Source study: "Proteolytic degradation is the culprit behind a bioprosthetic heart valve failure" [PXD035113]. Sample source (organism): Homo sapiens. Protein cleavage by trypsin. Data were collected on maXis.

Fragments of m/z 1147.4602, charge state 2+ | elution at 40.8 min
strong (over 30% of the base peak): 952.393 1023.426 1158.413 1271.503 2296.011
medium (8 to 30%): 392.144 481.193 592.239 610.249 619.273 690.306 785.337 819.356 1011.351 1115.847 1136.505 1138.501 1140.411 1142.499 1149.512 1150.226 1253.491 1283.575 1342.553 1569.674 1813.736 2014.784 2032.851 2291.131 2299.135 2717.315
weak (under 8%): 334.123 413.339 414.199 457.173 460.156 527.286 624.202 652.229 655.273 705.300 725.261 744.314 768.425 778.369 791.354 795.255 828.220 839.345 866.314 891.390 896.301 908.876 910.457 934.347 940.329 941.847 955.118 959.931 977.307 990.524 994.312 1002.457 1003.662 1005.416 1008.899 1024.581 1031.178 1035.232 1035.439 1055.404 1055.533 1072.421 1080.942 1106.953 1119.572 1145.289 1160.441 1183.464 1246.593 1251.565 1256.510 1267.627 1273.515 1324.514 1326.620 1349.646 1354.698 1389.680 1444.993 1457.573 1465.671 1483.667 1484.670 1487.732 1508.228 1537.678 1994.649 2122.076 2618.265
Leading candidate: DTTC(+57.02)SSC(+57.02)QAFLANLDEFAED
Assignment confidence: 90%
PTMs: carbamidomethylation on C4 and carbamidomethylation on C7; Calculated mass: 2292.9151 Da; Precursor mass error: -4.0 ppm; Matched intensity: 39%; Cleavages seen: 9 of 19; From protein: Complement C5 (C5, P01031); Measured neutral mass: 2292.906 Da; Specificity: one end was not made by the enzyme
Fragment matches: 334.123 is y(3) +AED; 481.193 is y(4) +F; 725.261 is y(6) +DE; 952.393 is y(8) +NL; 1023.426 is y(9) +A; 1136.505 is y(10) +L; 1283.575 is y(11) +F; 652.229 is b(6); 940.329 is b(8) +C(+57.02)Q; 1011.351 is b(9) +A; 1158.413 is b(10) +F; 1271.503 is b(11) +L; 1342.553 is b(12) +A; 1569.674 is b(14) +NL; 1813.736 is b(16) +DE; 1005.416 is y(9)-H2O; 1465.671 is y(13)-NH3; 460.156 is b(4)-H2O; 994.312 is b(9)-NH3; 1140.411 is b(10)-H2O; 1253.491 is b(11)-H2O; 1324.514 is b(12)-H2O; 2014.784 is b(18)-NH3; 392.144 is int. DEF; 414.199 is int. ANLD